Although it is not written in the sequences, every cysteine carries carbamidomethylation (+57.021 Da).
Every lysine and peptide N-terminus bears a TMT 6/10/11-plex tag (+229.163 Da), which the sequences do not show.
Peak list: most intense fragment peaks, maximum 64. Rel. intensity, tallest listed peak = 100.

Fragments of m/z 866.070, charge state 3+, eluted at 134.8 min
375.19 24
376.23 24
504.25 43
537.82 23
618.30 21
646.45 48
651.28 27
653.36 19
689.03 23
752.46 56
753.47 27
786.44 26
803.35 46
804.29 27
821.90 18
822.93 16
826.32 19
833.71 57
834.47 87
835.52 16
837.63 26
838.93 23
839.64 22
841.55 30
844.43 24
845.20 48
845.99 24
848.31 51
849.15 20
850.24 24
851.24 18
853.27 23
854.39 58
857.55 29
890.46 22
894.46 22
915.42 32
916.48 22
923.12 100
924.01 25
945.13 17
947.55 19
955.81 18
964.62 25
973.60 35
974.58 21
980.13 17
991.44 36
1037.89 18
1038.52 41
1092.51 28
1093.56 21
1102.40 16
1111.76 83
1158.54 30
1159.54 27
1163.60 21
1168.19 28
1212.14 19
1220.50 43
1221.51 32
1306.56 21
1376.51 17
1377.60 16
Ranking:
1) DLCGQSTTQAM[+15.9949]DQYTFELSR | almost certain
Mods: oxidation on M11 | Formula: C105[13C]4H171N28[15N]O40S2 | Theoretical neutral mass: 2595.1784 Da | Backbone bonds with an ion: 13 of 19 | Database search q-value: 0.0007 | Source protein: Vitamin D-binding protein (Gc, P21614) | Protein's organism: Mus musculus | Observed mass: 2595.188 Da | Order taken from the database: D1-C3, G4-S6, D12-Q13, S19-R20
Peak labels: y3 at 375.19, y4 at 504.25, y5 at 651.28, y6 at 752.46, y7 at 915.42, y9 at 1158.54, y10^2 at 653.36, y11 at 1376.51, y11^2 at 689.03, y14^2 at 854.39, b3 at 618.30, b6 at 890.46, b7 at 991.44, b8 at 1092.51, b9 at 1220.50, b10^2 at 646.45, b13^2 at 841.55, b14^2 at 923.12, b15^2 at 973.60, b17^2 at 1111.76, b18^2 at 1168.19, b15-H2O^2 at 964.62, b16-H2O^2 at 1037.89, b5 or y13^2 at 803.35, y6+i at 753.47, y7+i at 916.48, b8+i at 1093.56, y9+i at 1159.54, b9+i at 1221.51, y11+i at 1377.60

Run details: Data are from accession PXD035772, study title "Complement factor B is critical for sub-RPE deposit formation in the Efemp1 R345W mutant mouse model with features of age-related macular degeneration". Taxon: Mus musculus. The peptides come from proteins digested with trypsin. The fragmentation method was CID, and the measurements were made on Orbitrap Fusion Lumos. Fragment masses are of low resolution, good to about 0.5 m/z.